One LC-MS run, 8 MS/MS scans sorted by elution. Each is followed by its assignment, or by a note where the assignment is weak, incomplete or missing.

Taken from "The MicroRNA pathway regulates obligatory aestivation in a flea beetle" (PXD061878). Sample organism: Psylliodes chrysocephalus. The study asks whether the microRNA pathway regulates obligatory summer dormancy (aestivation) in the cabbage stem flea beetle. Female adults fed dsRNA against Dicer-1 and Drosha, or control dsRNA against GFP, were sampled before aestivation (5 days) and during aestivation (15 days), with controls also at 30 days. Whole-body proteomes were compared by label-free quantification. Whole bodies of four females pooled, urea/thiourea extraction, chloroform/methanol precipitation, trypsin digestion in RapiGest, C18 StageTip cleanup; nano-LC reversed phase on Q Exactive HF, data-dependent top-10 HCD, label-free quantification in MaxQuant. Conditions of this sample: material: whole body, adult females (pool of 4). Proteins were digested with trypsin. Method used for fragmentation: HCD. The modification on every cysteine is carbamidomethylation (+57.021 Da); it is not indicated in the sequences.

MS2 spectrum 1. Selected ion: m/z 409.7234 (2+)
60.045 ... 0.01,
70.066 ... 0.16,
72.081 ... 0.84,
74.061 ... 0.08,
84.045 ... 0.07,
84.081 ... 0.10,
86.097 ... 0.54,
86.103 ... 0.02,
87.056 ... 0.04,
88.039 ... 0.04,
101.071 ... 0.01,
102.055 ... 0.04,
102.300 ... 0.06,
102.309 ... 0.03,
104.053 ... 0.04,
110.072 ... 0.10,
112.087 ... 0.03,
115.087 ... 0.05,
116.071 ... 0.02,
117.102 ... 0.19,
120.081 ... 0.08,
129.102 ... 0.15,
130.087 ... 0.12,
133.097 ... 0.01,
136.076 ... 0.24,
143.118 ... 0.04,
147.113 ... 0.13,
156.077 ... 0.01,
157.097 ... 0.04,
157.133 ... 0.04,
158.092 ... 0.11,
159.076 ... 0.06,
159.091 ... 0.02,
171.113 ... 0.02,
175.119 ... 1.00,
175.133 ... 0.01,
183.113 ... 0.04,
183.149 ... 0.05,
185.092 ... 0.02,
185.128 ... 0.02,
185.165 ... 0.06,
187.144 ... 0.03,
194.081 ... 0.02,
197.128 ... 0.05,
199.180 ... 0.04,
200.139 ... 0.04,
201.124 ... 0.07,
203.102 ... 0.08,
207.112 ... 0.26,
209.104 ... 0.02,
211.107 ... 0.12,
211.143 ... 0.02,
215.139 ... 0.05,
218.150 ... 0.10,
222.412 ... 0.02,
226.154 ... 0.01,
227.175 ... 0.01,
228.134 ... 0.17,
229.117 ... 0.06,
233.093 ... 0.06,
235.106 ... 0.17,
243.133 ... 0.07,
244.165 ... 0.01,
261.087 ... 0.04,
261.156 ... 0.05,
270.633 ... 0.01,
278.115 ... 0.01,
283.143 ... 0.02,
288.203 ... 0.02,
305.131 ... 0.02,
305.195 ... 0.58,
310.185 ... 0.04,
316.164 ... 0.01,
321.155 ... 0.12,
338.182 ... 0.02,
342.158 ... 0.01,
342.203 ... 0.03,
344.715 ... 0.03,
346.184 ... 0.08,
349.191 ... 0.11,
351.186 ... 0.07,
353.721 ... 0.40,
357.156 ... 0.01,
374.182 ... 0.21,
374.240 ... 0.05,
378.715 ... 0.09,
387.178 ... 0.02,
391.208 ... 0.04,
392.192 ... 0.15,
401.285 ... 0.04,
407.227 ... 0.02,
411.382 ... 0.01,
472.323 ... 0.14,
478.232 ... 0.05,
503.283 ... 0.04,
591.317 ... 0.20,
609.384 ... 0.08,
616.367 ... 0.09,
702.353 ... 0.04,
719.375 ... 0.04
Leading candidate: VQLEMAK [0.90]
Identified fragments: 72.081 (imm(V)), 84.045 (imm(E-H2O)), 84.081 (imm(K-NH3)), 86.097 (imm(L/I)), 101.071 (imm(Q)), 102.055 (imm(E)), 104.053 (imm(M)), 129.102 (y1-H2O), 130.087 (y1-NH3), 147.113 (y1), 200.139 (a2), 201.124 (y2-NH3), 211.107 (b2-NH3), 218.150 (y2), 228.134 (b2), 349.191 (y3), 351.186 (y6-H2O 2+), 478.232 (y4), 591.317 (y5), 702.353 (y6-NH3), 719.375 (y6)

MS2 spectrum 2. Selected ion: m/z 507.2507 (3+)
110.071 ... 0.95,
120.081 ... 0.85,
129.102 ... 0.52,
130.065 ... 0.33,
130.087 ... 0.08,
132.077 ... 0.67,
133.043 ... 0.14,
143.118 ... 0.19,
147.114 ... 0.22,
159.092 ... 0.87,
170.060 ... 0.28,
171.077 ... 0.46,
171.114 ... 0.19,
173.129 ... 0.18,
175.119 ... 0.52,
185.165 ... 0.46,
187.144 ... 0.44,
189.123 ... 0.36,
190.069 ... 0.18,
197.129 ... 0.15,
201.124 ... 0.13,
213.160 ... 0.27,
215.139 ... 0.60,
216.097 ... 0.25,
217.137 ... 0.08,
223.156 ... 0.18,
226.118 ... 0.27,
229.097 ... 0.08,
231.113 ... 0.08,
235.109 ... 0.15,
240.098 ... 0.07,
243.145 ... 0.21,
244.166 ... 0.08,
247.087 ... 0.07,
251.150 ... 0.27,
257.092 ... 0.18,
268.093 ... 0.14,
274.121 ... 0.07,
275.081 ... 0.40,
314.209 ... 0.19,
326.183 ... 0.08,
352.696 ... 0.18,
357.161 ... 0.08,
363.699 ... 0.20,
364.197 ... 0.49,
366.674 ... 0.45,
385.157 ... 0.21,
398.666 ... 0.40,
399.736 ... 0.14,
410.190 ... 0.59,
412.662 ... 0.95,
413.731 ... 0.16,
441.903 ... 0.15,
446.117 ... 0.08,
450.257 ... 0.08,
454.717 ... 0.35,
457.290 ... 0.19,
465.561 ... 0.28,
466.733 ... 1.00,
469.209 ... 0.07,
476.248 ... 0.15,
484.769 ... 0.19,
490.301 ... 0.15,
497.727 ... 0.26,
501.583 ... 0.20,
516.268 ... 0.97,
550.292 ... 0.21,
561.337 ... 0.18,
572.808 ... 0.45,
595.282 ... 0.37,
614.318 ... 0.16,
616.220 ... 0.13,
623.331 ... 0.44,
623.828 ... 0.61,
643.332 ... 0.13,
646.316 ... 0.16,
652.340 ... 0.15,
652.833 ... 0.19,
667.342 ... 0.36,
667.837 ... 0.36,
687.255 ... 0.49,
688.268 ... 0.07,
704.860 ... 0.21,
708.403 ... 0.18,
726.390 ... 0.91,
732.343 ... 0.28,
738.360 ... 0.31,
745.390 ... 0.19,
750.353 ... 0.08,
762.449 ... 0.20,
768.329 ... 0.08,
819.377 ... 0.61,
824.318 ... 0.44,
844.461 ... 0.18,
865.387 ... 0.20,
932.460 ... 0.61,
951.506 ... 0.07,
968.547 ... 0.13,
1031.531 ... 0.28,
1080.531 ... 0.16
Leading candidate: NCTLVLSHQYER [0.95]
Identified fragments: 110.071 (imm(H)), 133.043 (imm(C(cam))), 175.119 (y1), 247.087 (a2), 275.081 (b2), 314.209 (TLV internal), 366.674 (y5 2+), 410.190 (y6 2+), 454.717 (b8-NH3 2+), 466.733 (y7 2+), 516.268 (y8 2+), 572.808 (y9 2+), 595.282 (y4), 623.331 (y10 2+), 623.828 (y10 2+ iso1), 732.343 (y5), 819.377 (y6), 932.460 (y7), 1031.531 (y8)

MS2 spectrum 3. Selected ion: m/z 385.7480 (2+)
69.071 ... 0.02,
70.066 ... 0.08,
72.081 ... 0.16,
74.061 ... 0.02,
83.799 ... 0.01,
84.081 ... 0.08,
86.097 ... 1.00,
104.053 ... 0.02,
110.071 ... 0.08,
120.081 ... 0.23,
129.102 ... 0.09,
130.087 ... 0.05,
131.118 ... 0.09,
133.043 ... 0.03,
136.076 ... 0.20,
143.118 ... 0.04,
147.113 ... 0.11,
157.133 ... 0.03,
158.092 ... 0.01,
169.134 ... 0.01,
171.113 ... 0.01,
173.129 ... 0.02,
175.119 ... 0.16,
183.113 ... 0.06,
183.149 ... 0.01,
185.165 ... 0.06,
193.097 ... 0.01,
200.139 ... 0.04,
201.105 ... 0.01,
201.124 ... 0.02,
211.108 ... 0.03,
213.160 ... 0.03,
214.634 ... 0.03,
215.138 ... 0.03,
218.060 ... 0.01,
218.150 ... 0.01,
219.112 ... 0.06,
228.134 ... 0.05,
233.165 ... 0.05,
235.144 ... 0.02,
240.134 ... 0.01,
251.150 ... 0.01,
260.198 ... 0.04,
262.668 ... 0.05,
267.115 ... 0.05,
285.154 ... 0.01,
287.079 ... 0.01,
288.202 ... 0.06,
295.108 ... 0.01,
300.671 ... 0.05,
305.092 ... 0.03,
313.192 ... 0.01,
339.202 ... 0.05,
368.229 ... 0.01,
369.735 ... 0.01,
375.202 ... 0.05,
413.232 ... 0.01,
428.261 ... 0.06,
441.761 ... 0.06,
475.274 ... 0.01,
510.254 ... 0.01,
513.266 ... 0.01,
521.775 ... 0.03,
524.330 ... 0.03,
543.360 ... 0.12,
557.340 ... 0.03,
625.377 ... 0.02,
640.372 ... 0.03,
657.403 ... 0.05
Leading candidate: LNGVVLR [0.55] or other [0.45]
Identified fragments: 72.081 (imm(V)), 86.097 (imm(L/I)), 158.092 (y1-NH3), 175.119 (y1), 185.165 (VL-CO internal), 200.139 (a2), 211.108 (b2-NH3), 213.160 (VL internal), 228.134 (b2), 285.154 (b3), 288.202 (y2), 543.360 (y5), 640.372 (y6-NH3), 657.403 (y6)

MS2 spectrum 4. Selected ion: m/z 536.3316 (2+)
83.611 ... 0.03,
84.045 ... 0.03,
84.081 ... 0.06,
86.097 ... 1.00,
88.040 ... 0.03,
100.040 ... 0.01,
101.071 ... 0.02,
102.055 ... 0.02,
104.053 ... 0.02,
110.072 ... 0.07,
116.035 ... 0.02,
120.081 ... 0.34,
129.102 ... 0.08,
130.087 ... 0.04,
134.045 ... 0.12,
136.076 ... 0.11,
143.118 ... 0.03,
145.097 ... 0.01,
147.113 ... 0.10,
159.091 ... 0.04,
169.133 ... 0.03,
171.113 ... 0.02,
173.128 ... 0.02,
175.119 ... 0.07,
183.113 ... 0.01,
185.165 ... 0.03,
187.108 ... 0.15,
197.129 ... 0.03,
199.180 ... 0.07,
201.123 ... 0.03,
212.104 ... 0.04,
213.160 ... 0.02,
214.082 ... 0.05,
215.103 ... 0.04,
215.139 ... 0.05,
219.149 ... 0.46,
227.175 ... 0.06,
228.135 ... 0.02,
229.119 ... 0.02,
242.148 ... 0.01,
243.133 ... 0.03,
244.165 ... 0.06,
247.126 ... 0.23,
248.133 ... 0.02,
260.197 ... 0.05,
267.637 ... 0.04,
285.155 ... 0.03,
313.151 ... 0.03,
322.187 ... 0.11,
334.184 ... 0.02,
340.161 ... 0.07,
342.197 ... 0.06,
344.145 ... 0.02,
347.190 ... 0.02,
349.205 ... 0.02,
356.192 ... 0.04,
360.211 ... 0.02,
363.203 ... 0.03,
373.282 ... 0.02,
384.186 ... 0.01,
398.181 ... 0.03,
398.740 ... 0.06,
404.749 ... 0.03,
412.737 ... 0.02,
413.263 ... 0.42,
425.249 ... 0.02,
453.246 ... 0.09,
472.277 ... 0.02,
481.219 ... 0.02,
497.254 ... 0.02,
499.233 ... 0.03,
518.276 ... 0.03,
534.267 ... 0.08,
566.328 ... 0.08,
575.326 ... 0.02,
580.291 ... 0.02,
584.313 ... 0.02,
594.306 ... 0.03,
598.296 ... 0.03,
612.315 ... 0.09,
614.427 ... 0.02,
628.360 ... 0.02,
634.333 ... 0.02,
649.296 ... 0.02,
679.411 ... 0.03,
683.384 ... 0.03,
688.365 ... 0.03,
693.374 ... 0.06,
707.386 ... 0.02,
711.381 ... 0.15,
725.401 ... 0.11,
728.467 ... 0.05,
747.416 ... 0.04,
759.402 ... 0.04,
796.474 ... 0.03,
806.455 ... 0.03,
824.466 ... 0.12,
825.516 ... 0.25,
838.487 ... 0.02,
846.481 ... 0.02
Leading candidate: FVPNQLILK [0.85] or other [0.15]
Identified fragments: 84.045 (imm(Q-NH3)), 84.081 (imm(K-NH3)), 86.097 (imm(L/I)), 101.071 (imm(Q)), 120.081 (imm(F)), 129.102 (y1-H2O), 130.087 (y1-NH3), 147.113 (y1), 169.133 (VP-CO internal), 197.129 (VP internal), 199.180 (LI-CO internal), 212.104 (PN internal), 219.149 (a2), 227.175 (LI internal), 242.148 (QL internal), 260.197 (y2), 340.161 (PNQ internal), 356.192 (NQL internal), 373.282 (y3), 404.749 (y7-NH3 2+), 413.263 (y7 2+), 453.246 (PNQL internal), 566.328 (PNQLI internal), 614.427 (y5), 679.411 (PNQLIL internal), 728.467 (y6), 825.516 (y7)

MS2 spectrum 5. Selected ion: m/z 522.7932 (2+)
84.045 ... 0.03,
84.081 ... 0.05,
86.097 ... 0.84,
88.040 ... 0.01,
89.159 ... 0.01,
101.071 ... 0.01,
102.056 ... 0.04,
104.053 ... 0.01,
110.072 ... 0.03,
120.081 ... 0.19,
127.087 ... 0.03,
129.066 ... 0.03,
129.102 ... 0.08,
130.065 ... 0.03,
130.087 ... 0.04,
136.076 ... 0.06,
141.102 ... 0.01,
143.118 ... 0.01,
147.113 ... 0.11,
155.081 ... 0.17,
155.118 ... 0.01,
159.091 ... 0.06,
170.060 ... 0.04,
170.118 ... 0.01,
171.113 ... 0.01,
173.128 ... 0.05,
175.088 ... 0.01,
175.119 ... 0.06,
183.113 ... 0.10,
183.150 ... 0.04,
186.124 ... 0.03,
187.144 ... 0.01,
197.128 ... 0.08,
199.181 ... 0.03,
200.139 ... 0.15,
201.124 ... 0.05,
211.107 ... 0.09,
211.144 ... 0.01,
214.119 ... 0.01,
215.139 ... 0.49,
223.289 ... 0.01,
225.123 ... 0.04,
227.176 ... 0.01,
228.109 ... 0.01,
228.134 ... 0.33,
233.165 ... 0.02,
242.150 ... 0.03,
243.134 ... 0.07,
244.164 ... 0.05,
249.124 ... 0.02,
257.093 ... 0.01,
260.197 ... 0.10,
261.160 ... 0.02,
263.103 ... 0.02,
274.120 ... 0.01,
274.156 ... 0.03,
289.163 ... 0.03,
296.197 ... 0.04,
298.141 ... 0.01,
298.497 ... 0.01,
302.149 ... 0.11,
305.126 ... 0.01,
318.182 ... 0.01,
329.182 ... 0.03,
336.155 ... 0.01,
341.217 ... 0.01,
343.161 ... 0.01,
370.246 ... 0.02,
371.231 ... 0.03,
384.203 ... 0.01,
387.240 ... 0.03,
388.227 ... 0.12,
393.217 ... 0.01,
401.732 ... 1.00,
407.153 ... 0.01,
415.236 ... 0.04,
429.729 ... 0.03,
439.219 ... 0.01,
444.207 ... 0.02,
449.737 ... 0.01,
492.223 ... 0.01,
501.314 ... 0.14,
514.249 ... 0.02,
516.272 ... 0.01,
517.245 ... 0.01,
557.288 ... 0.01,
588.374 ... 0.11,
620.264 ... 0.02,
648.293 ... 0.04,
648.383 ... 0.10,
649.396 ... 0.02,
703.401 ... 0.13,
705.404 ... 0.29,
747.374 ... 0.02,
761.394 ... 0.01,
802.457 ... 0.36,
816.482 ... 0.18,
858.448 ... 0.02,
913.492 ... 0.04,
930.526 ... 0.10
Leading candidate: EIPGFIVNR [0.95]
Identified fragments: 84.045 (imm(E-H2O)), 86.097 (imm(L/I)), 102.056 (a1), 120.081 (imm(F)), 127.087 (PG-CO internal), 155.081 (PG internal), 175.119 (y1), 183.150 (IP-CO internal), 186.124 (VN-CO internal), 211.144 (IP internal), 214.119 (VN internal), 215.139 (a2), 225.123 (b2-H2O), 233.165 (FI-CO internal), 243.134 (b2), 261.160 (FI internal), 289.163 (y2), 302.149 (PGF internal), 318.182 (GFI internal), 388.227 (y3), 393.217 (y7-NH3 2+), 401.732 (y7 2+), 415.236 (IPGF internal), 501.314 (y4), 648.383 (y5), 705.404 (y6), 802.457 (y7)
Probably mixed in: INLDSIQLK (2+, m/z 522.31): 147.113 (y1), 228.134 (b2), 260.197 (y2), 341.217 (b3), 588.374 (y5), 703.401 (y6), 816.482 (y7), 930.526 (y8)

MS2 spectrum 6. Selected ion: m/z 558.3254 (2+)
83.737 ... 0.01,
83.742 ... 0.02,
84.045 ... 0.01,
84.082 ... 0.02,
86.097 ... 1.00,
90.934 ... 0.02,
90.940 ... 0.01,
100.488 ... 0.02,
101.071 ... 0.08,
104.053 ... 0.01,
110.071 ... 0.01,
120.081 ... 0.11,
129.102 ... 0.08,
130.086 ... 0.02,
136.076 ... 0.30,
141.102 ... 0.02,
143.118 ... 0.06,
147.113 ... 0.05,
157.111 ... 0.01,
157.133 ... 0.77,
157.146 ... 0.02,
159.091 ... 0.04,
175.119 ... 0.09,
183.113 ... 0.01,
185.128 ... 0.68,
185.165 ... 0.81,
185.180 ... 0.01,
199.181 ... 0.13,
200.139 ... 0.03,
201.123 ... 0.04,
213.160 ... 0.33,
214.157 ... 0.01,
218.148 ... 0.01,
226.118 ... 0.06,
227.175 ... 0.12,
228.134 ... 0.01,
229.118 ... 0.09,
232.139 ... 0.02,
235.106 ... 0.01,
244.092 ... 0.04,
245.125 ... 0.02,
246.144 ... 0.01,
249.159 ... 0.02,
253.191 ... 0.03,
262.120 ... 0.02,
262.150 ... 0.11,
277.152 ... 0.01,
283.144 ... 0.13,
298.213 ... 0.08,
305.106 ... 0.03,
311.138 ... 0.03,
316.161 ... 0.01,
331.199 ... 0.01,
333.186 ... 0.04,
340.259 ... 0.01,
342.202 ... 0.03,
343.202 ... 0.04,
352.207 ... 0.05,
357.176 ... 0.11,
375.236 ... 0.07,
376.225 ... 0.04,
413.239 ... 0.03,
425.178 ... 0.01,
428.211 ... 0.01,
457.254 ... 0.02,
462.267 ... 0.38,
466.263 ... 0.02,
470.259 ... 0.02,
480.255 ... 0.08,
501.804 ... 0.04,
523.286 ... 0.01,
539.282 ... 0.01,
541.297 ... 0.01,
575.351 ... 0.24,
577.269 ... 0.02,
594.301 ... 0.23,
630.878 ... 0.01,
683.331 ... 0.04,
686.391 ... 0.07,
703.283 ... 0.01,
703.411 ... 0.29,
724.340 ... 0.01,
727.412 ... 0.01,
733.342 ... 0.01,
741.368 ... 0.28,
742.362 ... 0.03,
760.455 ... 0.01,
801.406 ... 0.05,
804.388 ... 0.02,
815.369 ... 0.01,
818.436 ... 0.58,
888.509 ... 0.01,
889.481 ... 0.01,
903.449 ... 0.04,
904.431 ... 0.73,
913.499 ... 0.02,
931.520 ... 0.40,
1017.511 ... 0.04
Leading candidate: AIIDELKWK [0.45] or other [0.55]
Identified fragments: 84.045 (imm(E-H2O)), 84.082 (imm(K-NH3)), 86.097 (imm(L/I)), 129.102 (y1-H2O), 130.086 (y1-NH3), 147.113 (y1), 157.133 (a2), 159.091 (imm(W)), 185.128 (b2), 199.181 (II-CO internal), 201.123 (ID-CO internal), 227.175 (II internal), 229.118 (ID internal), 298.213 (b3), 316.161 (y2-NH3), 333.186 (y2), 342.202 (IID internal), 343.202 (y5-H2O 2+), 352.207 (y5 2+), 413.239 (b4), 457.254 (y7-H2O 2+), 466.263 (y7 2+), 686.391 (y5-NH3), 703.411 (y5), 801.406 (y6-NH3), 818.436 (y6), 913.499 (y7-H2O), 931.520 (y7)
Probably mixed in: VIYFNFTGR (2+, m/z 558.80): 175.119 (y1), 213.160 (b2), 232.139 (y2), 480.255 (y4), 523.286 (b4), 594.301 (y5), 741.368 (y6), 904.431 (y7), 1017.511 (y8)

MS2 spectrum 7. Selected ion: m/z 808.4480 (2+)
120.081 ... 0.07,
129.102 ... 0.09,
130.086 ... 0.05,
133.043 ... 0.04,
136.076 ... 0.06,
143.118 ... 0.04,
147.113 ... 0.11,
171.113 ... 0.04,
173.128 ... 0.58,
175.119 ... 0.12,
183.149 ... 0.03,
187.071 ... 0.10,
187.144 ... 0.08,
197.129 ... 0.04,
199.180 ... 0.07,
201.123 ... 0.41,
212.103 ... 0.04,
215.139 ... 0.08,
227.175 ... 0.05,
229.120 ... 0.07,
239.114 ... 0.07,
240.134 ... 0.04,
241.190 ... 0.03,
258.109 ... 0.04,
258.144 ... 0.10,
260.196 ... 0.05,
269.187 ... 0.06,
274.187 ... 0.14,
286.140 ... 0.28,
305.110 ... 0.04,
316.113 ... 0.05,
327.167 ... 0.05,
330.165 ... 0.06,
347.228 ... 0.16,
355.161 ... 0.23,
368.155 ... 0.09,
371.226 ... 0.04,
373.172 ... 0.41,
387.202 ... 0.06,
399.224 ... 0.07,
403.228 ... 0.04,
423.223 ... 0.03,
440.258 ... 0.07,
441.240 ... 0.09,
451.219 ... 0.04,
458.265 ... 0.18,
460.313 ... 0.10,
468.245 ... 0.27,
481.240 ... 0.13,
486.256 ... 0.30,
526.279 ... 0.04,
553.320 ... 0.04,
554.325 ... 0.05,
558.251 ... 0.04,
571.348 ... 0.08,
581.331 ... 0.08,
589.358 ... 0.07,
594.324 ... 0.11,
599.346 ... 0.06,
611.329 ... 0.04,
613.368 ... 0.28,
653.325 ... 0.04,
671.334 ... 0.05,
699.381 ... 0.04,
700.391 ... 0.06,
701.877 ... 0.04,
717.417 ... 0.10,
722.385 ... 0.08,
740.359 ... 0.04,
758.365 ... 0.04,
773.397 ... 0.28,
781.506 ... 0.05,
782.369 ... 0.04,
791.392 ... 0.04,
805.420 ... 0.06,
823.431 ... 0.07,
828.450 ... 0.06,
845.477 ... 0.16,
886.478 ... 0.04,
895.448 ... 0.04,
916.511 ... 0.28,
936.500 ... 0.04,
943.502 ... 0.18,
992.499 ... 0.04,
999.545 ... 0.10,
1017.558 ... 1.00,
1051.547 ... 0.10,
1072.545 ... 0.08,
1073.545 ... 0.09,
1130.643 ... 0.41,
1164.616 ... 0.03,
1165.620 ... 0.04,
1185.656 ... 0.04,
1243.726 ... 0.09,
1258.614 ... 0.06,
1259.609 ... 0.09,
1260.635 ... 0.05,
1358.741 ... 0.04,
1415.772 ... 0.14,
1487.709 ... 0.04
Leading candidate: KEDLIEQILKACR [0.65] or other [0.35]
Identified fragments: 133.043 (imm(C(cam))), 175.119 (y1), 240.134 (b2-H2O), 258.144 (b2), 355.161 (b3-H2O), 373.172 (b3), 468.245 (b4-H2O), 486.256 (b4), 571.348 (a5), 581.331 (b5-H2O), 599.346 (b5), 613.368 (y10-H2O 2+), 999.545 (y8-H2O), 1017.558 (y8), 1130.643 (y9), 1243.726 (y10), 1358.741 (y11)

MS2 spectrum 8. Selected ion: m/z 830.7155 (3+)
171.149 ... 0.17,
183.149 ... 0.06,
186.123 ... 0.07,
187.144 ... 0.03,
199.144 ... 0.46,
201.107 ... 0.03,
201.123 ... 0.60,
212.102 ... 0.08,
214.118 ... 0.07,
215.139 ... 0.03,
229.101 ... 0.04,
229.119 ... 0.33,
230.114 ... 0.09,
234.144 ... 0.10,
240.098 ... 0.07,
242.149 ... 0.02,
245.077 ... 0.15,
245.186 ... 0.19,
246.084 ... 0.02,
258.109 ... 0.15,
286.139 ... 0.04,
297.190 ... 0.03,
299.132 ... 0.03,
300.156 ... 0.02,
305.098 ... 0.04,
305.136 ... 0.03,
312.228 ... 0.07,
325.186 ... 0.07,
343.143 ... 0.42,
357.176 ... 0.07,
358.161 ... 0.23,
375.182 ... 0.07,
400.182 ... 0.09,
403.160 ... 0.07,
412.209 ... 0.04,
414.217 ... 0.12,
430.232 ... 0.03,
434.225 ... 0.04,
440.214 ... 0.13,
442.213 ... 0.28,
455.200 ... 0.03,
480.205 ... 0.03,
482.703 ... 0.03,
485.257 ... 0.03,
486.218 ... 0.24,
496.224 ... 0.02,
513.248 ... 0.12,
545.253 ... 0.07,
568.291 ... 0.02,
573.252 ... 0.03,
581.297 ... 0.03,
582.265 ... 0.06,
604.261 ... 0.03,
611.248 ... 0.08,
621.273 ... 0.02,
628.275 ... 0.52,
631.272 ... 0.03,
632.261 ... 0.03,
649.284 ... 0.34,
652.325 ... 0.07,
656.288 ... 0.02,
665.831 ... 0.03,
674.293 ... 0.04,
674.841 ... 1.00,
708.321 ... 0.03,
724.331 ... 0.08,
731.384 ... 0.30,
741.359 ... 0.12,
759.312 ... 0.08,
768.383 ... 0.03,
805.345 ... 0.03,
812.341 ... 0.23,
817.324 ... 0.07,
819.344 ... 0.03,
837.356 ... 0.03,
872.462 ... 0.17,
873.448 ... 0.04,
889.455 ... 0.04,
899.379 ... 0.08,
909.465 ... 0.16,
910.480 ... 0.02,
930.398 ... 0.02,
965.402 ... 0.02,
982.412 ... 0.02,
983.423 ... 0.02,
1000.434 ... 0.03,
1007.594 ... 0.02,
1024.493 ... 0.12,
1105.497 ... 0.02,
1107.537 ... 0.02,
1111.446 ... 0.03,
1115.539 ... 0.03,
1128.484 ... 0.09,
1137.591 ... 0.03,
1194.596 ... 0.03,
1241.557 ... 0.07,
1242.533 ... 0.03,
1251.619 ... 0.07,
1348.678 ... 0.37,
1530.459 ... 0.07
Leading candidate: no confident match